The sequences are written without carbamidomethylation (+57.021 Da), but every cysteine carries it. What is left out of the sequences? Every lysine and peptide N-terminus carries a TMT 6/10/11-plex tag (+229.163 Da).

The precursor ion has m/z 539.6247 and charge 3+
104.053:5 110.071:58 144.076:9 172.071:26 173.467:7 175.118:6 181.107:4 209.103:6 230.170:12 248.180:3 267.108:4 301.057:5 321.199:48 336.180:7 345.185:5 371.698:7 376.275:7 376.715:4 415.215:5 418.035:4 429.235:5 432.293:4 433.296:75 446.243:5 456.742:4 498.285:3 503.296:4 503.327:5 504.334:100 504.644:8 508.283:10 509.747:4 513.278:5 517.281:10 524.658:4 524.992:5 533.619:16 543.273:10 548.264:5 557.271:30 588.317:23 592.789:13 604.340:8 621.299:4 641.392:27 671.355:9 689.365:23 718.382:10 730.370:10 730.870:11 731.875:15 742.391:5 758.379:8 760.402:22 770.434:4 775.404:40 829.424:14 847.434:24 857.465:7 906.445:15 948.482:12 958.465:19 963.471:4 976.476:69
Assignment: SEAATASEHAGK [0.99]
Chemical formula: C62[13C]8H115N17[15N]2O24; Theoretical neutral mass: 1615.8571 Da; Mass error: -3.0 ppm; Share of listed intensity explained: 71%; Bonds covered: 10 of 11; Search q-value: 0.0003; Protein: Amidohydrolase-related domain-containing protein (CTHT_0019320, G0S318); Residues: 453-464; Protein's organism: Chaetomium thermophilum; Neutral mass: 1615.852 Da
Peak identities: {"110.071": "H immonium", "181.107": "int(HA-CO)", "209.103": "int(HA)", "230.170": "cleaved tag", "267.108": "int(EH)", "321.199": "y4++", "376.275": "y1", "376.715": "y5-H2O++", "429.235": "y6++", "433.296": "y2", "446.243": "b2", "504.334": "y3", "517.281": "b3", "533.619": "p-H2O+++", "548.264": "b9-H2O++", "557.271": "b9++", "588.317": "b4", "592.789": "b10++", "621.299": "b11++", "641.392": "y4", "671.355": "b5-H2O", "689.365": "b5", "742.391": "b6-H2O", "760.402": "b6", "770.434": "y5", "829.424": "b7-H2O", "847.434": "b7", "857.465": "y6", "948.482": "a8", "958.465": "b8-H2O", "976.476": "b8"}

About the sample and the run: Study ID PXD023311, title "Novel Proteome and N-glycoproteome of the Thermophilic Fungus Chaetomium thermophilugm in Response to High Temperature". The biological material was derived from Thermochaetoides thermophila. Recorded for this sample: strain: CGMCC 3.17990; material: mycelium; medium: CCM medium; time: 3 days growth; temperature: 30, 50 and 55 °C mixed in one TMT set; fraction: 6. Digestion protease: trypsin. Acquired on Q Exactive Plus with HCD.